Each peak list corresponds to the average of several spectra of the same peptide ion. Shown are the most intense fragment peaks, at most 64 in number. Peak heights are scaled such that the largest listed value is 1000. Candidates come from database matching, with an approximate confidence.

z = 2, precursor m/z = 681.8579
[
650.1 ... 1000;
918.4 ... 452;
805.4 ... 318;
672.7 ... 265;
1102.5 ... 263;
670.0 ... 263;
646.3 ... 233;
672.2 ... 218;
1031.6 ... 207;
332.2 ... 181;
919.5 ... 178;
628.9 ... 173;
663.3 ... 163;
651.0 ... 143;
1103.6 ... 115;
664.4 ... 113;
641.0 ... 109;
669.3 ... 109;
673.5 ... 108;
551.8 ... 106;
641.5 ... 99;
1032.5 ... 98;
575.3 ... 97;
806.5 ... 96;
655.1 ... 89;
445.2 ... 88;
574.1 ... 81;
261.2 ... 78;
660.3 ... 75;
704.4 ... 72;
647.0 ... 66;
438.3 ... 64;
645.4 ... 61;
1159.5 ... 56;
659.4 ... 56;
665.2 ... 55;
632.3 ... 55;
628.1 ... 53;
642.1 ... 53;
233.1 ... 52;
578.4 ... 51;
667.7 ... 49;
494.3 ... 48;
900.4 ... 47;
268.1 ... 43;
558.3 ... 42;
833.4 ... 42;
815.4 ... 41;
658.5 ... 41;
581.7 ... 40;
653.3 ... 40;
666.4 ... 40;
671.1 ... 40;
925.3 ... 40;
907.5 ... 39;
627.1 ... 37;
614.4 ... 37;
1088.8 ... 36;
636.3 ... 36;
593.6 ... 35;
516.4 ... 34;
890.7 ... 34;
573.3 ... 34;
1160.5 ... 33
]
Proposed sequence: M[Oxidation]IAILTEHYAGK (near certain, 99%)
Modified residues: oxidation on M1; Matched intensity: 42%; Protein match: Threonine--tRNA ligase, cytoplasmic (ths1, P87144); Protein positions: 579-590; Residues whose order the peaks leave open: M1-I2, Y9-A10, G11-K12
Labelled peaks: 918.4 = y8+; 805.4 = y7+; 672.7 = p-H2O++; 1102.5 = y10+; 1031.6 = y9+; 332.2 = b3+; 919.5 = y8+ isotope; 1103.6 = y10+ isotope; 551.8 = y10++; 1032.5 = y9+ isotope; 575.3 = y5+; 806.5 = y7+ isotope; 445.2 = b4+; 261.2 = b2+; 704.4 = y6+; 438.3 = y4+; 1159.5 = b10+; 659.4 = b6+; 233.1 = a2+; 900.4 = y8-H2O+; 907.5 = b8-H2O+; 516.4 = y9++; 1160.5 = b10+ isotope

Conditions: The sample derives from Schizosaccharomyces pombe. Precursors were fragmented using CID. The fragment scans are low resolution (about ±0.5 m/z).